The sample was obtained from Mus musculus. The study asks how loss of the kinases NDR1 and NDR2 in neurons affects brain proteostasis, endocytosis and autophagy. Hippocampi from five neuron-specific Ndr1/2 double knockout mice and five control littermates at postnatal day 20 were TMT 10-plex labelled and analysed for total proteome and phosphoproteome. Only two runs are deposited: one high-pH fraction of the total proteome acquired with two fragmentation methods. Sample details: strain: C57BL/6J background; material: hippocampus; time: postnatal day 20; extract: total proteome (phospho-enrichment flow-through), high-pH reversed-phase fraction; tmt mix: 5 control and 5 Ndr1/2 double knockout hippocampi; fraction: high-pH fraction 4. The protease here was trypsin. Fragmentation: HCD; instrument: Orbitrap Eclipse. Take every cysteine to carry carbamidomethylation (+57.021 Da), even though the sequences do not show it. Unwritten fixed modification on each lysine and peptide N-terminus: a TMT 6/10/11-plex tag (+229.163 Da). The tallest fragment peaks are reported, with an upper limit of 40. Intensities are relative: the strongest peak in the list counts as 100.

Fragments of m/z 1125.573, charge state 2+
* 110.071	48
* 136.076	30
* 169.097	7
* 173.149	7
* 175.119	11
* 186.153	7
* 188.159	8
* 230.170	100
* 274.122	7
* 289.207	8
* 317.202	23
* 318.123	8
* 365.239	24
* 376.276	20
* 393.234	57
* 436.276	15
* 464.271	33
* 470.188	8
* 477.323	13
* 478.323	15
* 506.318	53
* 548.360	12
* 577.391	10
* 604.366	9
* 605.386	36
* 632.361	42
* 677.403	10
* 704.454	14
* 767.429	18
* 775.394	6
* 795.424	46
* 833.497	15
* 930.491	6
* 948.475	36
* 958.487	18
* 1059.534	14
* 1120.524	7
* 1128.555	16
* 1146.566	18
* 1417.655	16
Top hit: YLVVEPAEGDGALCLVCR 90%
Matched intensity: 52%; Cleavages seen: 8 of 17; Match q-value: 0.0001; Neutral mass: 2249.131 Da; Residues the ladder does not order: P6-E8, G9-D10, G11-C17
Matched peaks: 175.119 -> y(1), 948.475 -> y(8), 1120.524 -> y(10), 1417.655 -> y(13), 393.234 -> b(1), 506.318 -> b(2), 605.386 -> b(3), 704.454 -> b(4), 833.497 -> b(5), 318.123 -> y(2)-NH3, 365.239 -> a(1), 478.323 -> a(2), 577.391 -> a(3), 470.188 -> int(PAEGD), 136.076 -> imm(Y), 230.170 -> whole tag
Probable second peptide in the scan: SFPAYYTSHVQEEQTEVEETIEATK [z=3] - 376.276 -> y(1), 464.271 -> b(2), 477.323 -> y(2), 548.360 -> y(3), 632.361 -> b(4), 677.403 -> y(4), 795.424 -> b(5), 958.487 -> b(6), 1059.534 -> b(7), 1146.566 -> b(8)